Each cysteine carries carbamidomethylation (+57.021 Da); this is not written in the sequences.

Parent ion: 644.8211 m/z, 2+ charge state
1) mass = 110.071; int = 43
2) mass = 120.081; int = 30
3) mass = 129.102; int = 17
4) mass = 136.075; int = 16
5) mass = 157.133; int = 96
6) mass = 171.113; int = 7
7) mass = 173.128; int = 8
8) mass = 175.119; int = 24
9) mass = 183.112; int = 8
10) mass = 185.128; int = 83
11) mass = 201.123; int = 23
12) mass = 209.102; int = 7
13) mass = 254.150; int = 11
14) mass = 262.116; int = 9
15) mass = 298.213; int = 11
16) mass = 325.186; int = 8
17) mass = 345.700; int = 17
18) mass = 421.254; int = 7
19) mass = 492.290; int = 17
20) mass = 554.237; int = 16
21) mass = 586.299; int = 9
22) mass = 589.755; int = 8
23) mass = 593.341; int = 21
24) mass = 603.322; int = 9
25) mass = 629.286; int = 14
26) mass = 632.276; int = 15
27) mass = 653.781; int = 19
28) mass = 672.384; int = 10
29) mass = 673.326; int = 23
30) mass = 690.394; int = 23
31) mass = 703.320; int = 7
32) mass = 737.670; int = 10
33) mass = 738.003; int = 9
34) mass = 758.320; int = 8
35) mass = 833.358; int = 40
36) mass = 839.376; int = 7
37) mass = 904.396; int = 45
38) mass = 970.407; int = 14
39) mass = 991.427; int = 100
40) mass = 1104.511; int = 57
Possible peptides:
1. AILSACSTYFR (confidence 99%)
PTMs: only the fixed ones
Calculated mass: 1287.6282 Da
Precursor mass error: -0.4 ppm
Explained intensity: 63%
Bonds covered: 7 of 10
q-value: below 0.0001
Protein: Kelch-like protein diablo (A0A7M7Q1C6)
Residues: 94-104
Measured neutral mass: 1287.628 Da
Peak annotations:
1) mass = 110.071; int = 43; label = unassigned
2) mass = 120.081; int = 30; label = immonium F
3) mass = 129.102; int = 17; label = unassigned
4) mass = 136.075; int = 16; label = immonium Y
5) mass = 157.133; int = 96; label = a2
6) mass = 171.113; int = 7; label = unassigned
7) mass = 173.128; int = 8; label = int. LS-CO
8) mass = 175.119; int = 24; label = y1
9) mass = 183.112; int = 8; label = int. LS-H2O
10) mass = 185.128; int = 83; label = b2
11) mass = 201.123; int = 23; label = int. LS
12) mass = 209.102; int = 7; label = unassigned
13) mass = 254.150; int = 11; label = unassigned
14) mass = 262.116; int = 9; label = unassigned
15) mass = 298.213; int = 11; label = b3
16) mass = 325.186; int = 8; label = unassigned
17) mass = 345.700; int = 17; label = unassigned
18) mass = 421.254; int = 7; label = unassigned
19) mass = 492.290; int = 17; label = unassigned
20) mass = 554.237; int = 16; label = unassigned
21) mass = 586.299; int = 9; label = y4
22) mass = 589.755; int = 8; label = unassigned
23) mass = 593.341; int = 21; label = unassigned
24) mass = 603.322; int = 9; label = unassigned
25) mass = 629.286; int = 14; label = unassigned
26) mass = 632.276; int = 15; label = unassigned
27) mass = 653.781; int = 19; label = unassigned
28) mass = 672.384; int = 10; label = unassigned
29) mass = 673.326; int = 23; label = y5
30) mass = 690.394; int = 23; label = unassigned
31) mass = 703.320; int = 7; label = unassigned
32) mass = 737.670; int = 10; label = unassigned
33) mass = 738.003; int = 9; label = unassigned
34) mass = 758.320; int = 8; label = unassigned
35) mass = 833.358; int = 40; label = y6
36) mass = 839.376; int = 7; label = unassigned
37) mass = 904.396; int = 45; label = y7
38) mass = 970.407; int = 14; label = unassigned
39) mass = 991.427; int = 100; label = y8
40) mass = 1104.511; int = 57; label = y9

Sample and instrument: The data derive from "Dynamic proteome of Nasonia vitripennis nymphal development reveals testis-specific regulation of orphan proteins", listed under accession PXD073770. The sample material stems from Nasonia vitripennis. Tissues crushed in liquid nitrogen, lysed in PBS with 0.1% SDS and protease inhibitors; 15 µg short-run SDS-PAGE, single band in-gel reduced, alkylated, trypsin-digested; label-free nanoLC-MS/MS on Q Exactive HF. Proteins were cut into peptides with trypsin. The mass spectrometer used for acquisition was Q Exactive HF.